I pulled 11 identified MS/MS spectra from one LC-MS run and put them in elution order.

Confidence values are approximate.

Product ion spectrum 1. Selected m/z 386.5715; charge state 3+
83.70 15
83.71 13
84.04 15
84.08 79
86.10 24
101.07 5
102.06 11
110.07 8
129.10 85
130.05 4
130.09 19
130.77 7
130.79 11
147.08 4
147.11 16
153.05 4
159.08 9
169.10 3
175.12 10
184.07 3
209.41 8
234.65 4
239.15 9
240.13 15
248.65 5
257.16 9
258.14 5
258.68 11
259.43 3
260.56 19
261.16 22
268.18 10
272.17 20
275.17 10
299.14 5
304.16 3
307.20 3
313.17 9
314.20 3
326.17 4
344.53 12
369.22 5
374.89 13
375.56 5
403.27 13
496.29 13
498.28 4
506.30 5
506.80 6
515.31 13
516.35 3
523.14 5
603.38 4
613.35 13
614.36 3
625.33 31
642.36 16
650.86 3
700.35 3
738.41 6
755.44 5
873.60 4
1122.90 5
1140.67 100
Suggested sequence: KRVEEIKQK
Conf.: fairly confident
Also possible: KRVEELKKQ (doubtful)
More than one sequence is compatible with the scan.
Species: Homo sapiens; Stretches of unproven order: R2-E4
Fragment ions, taking the likeliest candidate: 147.11: y1 | 275.17: y2 | 403.27: y3 | 516.35: y4 | 258.68: y4++ | 515.31: y8++ | 257.16: b4++ | 642.36: b5 | 755.44: b6 | 506.30: b8++ | 129.10: y1-H2O | 130.09: y1-NH3 | 258.14: y2-NH3 | 314.20: y5-H2O++ | 506.80: y8-NH3++ | 268.18: b2-NH3 | 496.29: b4-NH3 | 248.65: b4-NH3++ | 625.33: b5-NH3 | 313.17: b5-NH3++ | 738.41: b6-NH3 | 369.22: b6-H2O++ | 614.36: a5 | 84.04: imm E-H2O | 84.08: imm K-NH3 | 86.10: imm L/I | 101.07: imm Q | 102.06: imm E

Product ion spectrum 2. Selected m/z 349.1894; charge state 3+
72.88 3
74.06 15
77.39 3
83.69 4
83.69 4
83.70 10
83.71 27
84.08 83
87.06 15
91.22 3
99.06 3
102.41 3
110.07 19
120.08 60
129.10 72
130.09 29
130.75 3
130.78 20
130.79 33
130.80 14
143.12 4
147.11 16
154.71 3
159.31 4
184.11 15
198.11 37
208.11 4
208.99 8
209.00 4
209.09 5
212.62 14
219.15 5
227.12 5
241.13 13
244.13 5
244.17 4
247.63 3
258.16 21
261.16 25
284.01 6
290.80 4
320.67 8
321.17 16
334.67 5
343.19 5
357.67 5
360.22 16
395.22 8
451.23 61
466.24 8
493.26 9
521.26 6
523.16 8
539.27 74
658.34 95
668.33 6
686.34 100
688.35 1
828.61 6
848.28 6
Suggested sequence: TRHGSFVNK
Conf.: confident
Species: Homo sapiens; Stretches of unproven order: T1-R2, G4-S5
Fragment ions: 147.11: y1 | 74.06: y1++ | 261.16: y2 | 360.22: y3 | 258.16: b2 | 395.22: b3 | 198.11: b3++ | 539.27: b5 | 686.34: b6 | 129.10: y1-H2O | 130.09: y1-NH3 | 244.13: y2-NH3 | 241.13: b2-NH3 | 521.26: b5-H2O | 668.33: b6-H2O | 334.67: b6-H2O++ | 658.34: a6 | 343.19: prec-H2O+++ | 84.08: imm K-NH3 | 87.06: imm N | 110.07: imm H | 120.08: imm F

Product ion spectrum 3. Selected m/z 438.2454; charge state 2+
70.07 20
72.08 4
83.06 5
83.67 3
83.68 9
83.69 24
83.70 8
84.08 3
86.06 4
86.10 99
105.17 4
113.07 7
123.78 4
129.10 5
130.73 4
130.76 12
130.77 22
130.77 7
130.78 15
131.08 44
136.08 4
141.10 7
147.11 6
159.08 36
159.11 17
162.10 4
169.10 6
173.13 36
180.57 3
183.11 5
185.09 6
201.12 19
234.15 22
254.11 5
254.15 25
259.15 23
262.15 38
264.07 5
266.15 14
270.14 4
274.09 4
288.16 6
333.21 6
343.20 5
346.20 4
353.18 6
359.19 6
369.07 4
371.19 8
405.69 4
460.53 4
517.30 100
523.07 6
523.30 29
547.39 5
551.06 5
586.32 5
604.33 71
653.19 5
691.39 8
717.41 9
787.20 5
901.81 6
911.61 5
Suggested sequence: ASLSPSVSK
Conf.: confident
Species: Homo sapiens; Stretches of unproven order: A1-S2, P5-S6
Fragment ions: 147.11: y1 | 234.15: y2 | 333.21: y3 | 517.30: y5 | 259.15: y5++ | 604.33: y6 | 717.41: y7 | 159.08: b2 | 359.19: b4 | 129.10: y1-H2O | 586.32: y6-H2O | 254.15: b3-H2O | 131.08: a2 | 173.13: internal SL-CO | 183.11: internal SL-H2O | 185.09: internal SP | 201.12: internal SL | 270.14: internal SLS-H2O | 288.16: internal SLS | 371.19: internal SPSV | 70.07: imm P | 72.08: imm V | 84.08: imm K-NH3 | 86.10: imm L/I

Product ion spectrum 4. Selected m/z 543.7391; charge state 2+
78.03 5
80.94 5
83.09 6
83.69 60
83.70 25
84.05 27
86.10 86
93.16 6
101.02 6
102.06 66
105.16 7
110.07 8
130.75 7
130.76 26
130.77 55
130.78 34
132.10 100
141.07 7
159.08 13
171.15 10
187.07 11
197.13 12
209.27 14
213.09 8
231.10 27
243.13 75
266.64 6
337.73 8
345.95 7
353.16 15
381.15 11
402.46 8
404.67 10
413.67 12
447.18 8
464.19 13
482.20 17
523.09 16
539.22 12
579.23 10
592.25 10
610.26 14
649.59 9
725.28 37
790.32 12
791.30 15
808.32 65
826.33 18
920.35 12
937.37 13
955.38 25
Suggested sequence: GEGHTQDTEL
Conf.: confident
Species: Homo sapiens; Stretches of unproven order: G1-E2, G3-H4
Fragment ions: 132.10: y1 | 187.07: b2 | 381.15: b4 | 482.20: b5 | 610.26: b6 | 725.28: b7 | 826.33: b8 | 413.67: b8++ | 955.38: b9 | 243.13: y2-H2O | 464.19: b5-H2O | 592.25: b6-H2O | 808.32: b8-H2O | 404.67: b8-H2O++ | 937.37: b9-H2O | 159.08: a2 | 353.16: a4 | 213.09: internal TE-H2O | 231.10: internal TE | 84.05: imm E-H2O | 86.10: imm L/I | 102.06: imm E | 110.07: imm H

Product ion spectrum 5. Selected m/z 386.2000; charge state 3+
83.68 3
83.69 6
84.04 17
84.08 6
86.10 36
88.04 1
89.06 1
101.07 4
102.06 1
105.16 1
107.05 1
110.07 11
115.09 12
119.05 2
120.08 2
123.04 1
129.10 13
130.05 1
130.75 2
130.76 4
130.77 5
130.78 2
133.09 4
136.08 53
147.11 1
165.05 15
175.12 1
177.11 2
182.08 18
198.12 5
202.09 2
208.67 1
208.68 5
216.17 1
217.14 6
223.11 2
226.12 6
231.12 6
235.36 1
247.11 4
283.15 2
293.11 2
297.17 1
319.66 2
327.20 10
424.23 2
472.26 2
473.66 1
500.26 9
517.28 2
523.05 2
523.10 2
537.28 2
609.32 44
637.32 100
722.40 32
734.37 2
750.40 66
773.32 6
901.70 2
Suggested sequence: TRNQHIPQY
Conf.: confident
Species: Homo sapiens; Stretches of unproven order: T1-Q4
Fragment ions: 182.08: y1 | 500.26: b4 | 637.32: b5 | 750.40: b6 | 424.23: b7++ | 293.11: y2-NH3 | 472.26: a4 | 609.32: a5 | 722.40: a6 | 198.12: internal PQ-CO | 226.12: internal PQ | 84.04: imm Q-NH3 | 86.10: imm L/I | 101.07: imm Q | 110.07: imm H | 136.08: imm Y

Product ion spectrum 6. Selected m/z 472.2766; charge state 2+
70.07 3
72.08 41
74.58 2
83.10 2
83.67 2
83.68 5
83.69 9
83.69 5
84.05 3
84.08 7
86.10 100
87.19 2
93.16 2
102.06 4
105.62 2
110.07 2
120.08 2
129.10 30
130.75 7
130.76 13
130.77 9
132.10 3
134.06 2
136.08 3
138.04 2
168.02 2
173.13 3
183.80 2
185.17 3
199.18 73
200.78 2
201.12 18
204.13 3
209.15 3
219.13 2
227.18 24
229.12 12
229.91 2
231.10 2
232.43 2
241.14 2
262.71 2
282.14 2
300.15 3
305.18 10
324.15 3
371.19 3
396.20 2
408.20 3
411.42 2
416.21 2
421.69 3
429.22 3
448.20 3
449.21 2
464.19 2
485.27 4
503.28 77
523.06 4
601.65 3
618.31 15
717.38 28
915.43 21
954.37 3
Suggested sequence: IIVDPTTGK
Conf.: confident
Species: Homo sapiens; Stretches of unproven order: P5-T6, G8-K9
Fragment ions: 204.13: y2 | 305.18: y3 | 503.28: y5 | 618.31: y6 | 717.38: y7 | 227.18: b2 | 129.10: y1-H2O | 485.27: y5-H2O | 199.18: a2 | 282.14: internal PTT-H2O | 300.15: internal PTT | 70.07: imm P | 72.08: imm V | 84.08: imm K-NH3 | 86.10: imm L/I

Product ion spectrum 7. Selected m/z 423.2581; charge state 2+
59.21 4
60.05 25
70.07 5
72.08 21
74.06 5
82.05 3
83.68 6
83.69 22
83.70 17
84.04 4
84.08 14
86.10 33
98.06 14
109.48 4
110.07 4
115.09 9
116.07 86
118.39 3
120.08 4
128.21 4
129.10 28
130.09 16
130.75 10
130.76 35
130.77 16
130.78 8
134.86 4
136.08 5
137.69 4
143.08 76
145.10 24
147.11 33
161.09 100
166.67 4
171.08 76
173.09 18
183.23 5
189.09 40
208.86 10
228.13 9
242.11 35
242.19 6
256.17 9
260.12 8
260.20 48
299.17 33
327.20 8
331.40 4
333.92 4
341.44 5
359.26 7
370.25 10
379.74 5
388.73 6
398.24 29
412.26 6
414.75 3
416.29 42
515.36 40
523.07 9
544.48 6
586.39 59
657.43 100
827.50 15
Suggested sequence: STAAVGVLK
Conf.: confident
Species: Homo sapiens; Stretches of unproven order: none
Fragment ions: 147.11: y1 | 260.20: y2 | 359.26: y3 | 416.29: y4 | 515.36: y5 | 586.39: y6 | 657.43: y7 | 379.74: y8++ | 189.09: b2 | 260.12: b3 | 129.10: y1-H2O | 130.09: y1-NH3 | 242.19: y2-H2O | 171.08: b2-H2O | 242.11: b3-H2O | 60.05: a1 | 161.09: a2 | 115.09: internal AA-CO | 143.08: internal AA | 145.10: internal TA-CO | 173.09: internal TA | 228.13: internal AVG | 256.17: internal VGV | 299.17: internal AAVG | 327.20: internal AVGV | 72.08: imm V | 74.06: imm T | 84.08: imm K-NH3 | 86.10: imm L/I

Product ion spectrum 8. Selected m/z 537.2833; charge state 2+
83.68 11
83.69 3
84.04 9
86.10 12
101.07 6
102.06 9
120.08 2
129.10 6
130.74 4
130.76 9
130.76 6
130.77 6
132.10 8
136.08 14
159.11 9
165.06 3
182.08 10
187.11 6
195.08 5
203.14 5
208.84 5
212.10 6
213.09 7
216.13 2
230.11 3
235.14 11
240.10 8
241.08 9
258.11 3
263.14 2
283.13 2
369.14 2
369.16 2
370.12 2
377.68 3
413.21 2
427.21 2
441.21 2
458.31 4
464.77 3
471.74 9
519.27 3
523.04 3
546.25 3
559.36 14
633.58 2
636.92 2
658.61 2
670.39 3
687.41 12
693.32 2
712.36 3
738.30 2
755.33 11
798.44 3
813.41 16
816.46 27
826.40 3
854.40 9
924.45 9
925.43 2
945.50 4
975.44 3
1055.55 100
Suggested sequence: QEEQTRVAL
Conf.: confident
Species: Homo sapiens; Stretches of unproven order: R6-V7
Fragment ions: 132.10: y1 | 203.14: y2 | 458.31: y4 | 559.36: y5 | 687.41: y6 | 816.46: y7 | 945.50: y8 | 258.11: b2 | 471.74: b8++ | 670.39: y6-NH3 | 798.44: y7-H2O | 240.10: b2-H2O | 241.08: b2-NH3 | 369.14: b3-H2O | 370.12: b3-NH3 | 755.33: b6-NH3 | 377.68: b6-H2O++ | 854.40: b7-NH3 | 427.21: b7-H2O++ | 924.45: b8-H2O | 925.43: b8-NH3 | 101.07: a1 | 230.11: a2 | 84.04: imm E-H2O | 86.10: imm L/I | 102.06: imm E

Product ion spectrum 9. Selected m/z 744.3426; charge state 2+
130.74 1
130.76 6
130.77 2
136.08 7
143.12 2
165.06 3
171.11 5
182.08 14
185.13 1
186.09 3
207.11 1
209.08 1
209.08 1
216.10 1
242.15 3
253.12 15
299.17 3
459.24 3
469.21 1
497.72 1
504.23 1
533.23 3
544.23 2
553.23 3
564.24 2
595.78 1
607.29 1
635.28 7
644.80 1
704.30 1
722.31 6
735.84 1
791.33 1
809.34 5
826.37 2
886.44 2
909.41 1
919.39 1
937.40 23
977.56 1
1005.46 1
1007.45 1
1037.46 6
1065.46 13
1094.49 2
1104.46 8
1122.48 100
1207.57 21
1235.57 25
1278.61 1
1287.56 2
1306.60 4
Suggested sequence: DYREASSQQGLAY
Conf.: confident
Species: Homo sapiens; Stretches of unproven order: D1-E4
Fragment ions: 182.08: y1 | 253.12: y2 | 564.24: b4 | 635.28: b5 | 722.31: b6 | 809.34: b7 | 937.40: b8 | 469.21: b8++ | 1065.46: b9 | 533.23: b9++ | 1122.48: b10 | 1235.57: b11 | 1306.60: b12 | 704.30: b6-H2O | 791.33: b7-H2O | 919.39: b8-H2O | 553.23: b10-NH3++ | 644.80: b12-H2O++ | 607.29: a5 | 909.41: a8 | 1037.46: a9 | 1094.49: a10 | 1207.57: a11 | 1278.61: a12 | 143.12: internal GL-CO | 171.11: internal GL | 185.13: internal LA | 186.09: internal QG | 216.10: internal SQ | 242.15: internal GLA | 299.17: internal QGL | 136.08: imm Y

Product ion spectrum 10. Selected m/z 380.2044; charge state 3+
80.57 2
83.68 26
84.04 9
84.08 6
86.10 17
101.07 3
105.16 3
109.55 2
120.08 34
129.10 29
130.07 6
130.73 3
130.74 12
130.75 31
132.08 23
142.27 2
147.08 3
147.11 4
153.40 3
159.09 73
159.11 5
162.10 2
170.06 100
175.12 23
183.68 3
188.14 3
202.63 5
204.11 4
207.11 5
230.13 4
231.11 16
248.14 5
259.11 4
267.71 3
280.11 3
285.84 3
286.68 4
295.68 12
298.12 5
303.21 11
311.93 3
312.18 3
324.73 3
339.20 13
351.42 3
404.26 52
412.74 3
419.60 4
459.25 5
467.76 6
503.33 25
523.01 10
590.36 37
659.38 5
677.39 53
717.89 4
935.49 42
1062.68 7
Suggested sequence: WQFSSVTKR
Conf.: confident
Species: Homo sapiens; Stretches of unproven order: W1-Q2
Fragment ions: 175.12: y1 | 303.21: y2 | 404.26: y3 | 202.63: y3++ | 503.33: y4 | 590.36: y5 | 295.68: y5++ | 677.39: y6 | 339.20: y6++ | 412.74: y7++ | 286.68: y5-H2O++ | 659.38: y6-H2O | 935.49: y8-NH3 | 467.76: y8-H2O++ | 298.12: b2-NH3 | 84.04: imm Q-NH3 | 84.08: imm K-NH3 | 101.07: imm Q | 120.08: imm F | 159.09: imm W

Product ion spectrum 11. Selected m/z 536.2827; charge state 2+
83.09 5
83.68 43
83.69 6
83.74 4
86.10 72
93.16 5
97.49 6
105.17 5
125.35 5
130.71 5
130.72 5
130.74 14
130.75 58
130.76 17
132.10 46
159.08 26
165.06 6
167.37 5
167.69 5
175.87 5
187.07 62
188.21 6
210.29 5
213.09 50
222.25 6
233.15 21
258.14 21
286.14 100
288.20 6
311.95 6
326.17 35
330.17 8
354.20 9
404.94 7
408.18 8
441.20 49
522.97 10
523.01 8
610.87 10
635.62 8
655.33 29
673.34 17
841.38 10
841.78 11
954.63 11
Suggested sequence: GEVLPDIDTL
Conf.: confident
Species: Homo sapiens; Stretches of unproven order: G1-E2, P5-D8
Fragment ions: 132.10: y1 | 233.15: y2 | 673.34: y6 | 187.07: b2 | 286.14: b3 | 330.17: y3-H2O | 655.33: y6-H2O | 159.08: a2 | 258.14: a3 | 213.09: internal PD | 326.17: internal LPD | 441.20: internal PDID | 86.10: imm L/I

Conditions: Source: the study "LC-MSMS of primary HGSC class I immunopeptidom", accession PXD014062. Source organism: Homo sapiens. Sample details: material: ovarian tumor tissue; clinical group: high-grade serous ovarian carcinoma; extract: MHC class I immunoprecipitated peptides (W6/32). The peptides under study were measured in the absence of a protease digestion step. The measurements were made on Q Exactive HF.